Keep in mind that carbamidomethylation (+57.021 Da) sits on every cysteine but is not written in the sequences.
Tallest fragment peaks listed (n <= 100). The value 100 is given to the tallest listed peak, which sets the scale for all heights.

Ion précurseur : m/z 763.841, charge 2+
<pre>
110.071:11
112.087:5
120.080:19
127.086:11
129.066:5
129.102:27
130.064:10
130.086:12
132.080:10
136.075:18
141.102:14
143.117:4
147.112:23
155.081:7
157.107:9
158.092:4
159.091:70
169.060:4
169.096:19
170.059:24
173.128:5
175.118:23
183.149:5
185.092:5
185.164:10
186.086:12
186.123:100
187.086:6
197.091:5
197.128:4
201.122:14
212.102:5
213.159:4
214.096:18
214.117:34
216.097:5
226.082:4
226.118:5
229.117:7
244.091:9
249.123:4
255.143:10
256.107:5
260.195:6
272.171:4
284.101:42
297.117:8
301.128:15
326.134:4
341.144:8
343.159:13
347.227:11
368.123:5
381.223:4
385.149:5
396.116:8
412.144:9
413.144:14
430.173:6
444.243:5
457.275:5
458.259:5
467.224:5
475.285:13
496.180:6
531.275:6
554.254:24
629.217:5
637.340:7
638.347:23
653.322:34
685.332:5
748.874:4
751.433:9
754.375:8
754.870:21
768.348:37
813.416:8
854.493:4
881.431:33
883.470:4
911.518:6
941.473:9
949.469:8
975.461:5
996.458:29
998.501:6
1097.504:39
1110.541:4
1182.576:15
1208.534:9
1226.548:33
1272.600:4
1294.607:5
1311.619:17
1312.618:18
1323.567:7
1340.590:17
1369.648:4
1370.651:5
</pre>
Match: WNETDLDVSYER [99%]
Elemental formula: C66H95N17O25 | Monoisotopic mass: 1525.6685 Da | Matched intensity: 37% | Cleavages seen: 10 of 11 | Protein match: Protein phosphatase 1, regulatory subunit 13 like (ppp1r13l, A0A671XLK4) | Position in protein: 254-265 | Precursor neutral mass: 1525.667 Da | Residues whose order the peaks leave open: Y10-E11
Interpreted peaks: W immonium 159.091; b2-NH3 284.101; y9 1097.504; y6 768.348; y5 653.322; y10 1226.548; y7 881.431; y8 996.458; y4 554.254; y1 175.118; Y immonium 136.075; y11 1340.590; b2 301.128; b3-NH3 413.144; y10-H2O 1208.534; y1-H2O 157.107; y11-NH3 1323.567; b3 430.173; y3 467.224; R-NH3 immonium 112.087; b5-NH3 629.217; y1-NH3 158.092
Likely interfering peptide: NVEGQDMLYQSLK/2 at m/z 762.87, with y1 147.112; b2 214.117; y2 260.195; b3 343.159; y3 347.227; y4 475.285; y5 638.347; y6 751.433; y10 1182.576; y11 1311.619

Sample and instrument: organism=Sparus aurata. The sample: material: skin mucus; treatment: hypoxia. The digest was prepared with trypsin. The experiment used Q Exactive as its mass spectrometer.